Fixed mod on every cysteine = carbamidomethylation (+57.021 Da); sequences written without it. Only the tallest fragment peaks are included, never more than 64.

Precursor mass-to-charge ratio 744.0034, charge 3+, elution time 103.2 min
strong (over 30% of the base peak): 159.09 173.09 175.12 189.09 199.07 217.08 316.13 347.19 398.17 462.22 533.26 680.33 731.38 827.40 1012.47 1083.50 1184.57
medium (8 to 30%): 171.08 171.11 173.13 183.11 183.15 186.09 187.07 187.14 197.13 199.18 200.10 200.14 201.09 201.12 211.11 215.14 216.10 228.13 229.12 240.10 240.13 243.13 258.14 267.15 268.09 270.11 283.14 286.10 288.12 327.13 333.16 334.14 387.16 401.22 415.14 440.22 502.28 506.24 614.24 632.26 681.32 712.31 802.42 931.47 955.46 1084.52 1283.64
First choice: DTSEAGAWEVTAGQFFADAEK [almost certain]
Modified residues: none
Chemical formula: C98H140N24O36
Calculated monoisotopic mass: 2228.9862 Da
Precursor mass error: +1.0 ppm
Bond coverage: 12 of 20
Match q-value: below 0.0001
Precursor neutral mass: 2228.988 Da
Order not shown by the fragments: D1-T2, S3-A7, W8-E9, A19-K21
Peak identities: y9 at 1012.47, y6 at 680.33, imm W at 159.09, y7 at 827.40, b2 at 217.08, y11 at 1184.57, a2 at 189.09, y10 at 1083.50, y5 at 533.26, internal WE at 316.13, y4 at 462.22, b2-H2O at 199.07, internal TA at 173.09, y3 at 347.19, internal VT at 201.12, internal SEA-H2O at 270.11, b3-H2O at 286.10, internal EA at 201.09, y12 at 1283.64, y8 at 955.46, internal AD at 187.07, y2-H2O at 258.14, internal FAD at 334.14, internal EV at 229.12, internal GQ at 186.09, internal GQF at 333.16, internal VT-CO at 173.13, internal SEA at 288.12, b7-H2O at 614.24, b4-H2O at 415.14, b7 at 632.26, internal VT-H2O at 183.11, internal EV-H2O at 211.11, internal AGA at 200.10

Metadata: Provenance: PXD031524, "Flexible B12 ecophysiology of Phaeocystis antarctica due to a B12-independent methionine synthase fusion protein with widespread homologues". Sample source (organism): Phaeocystis antarctica. Digestion enzyme: trypsin. Measured on Q Exactive.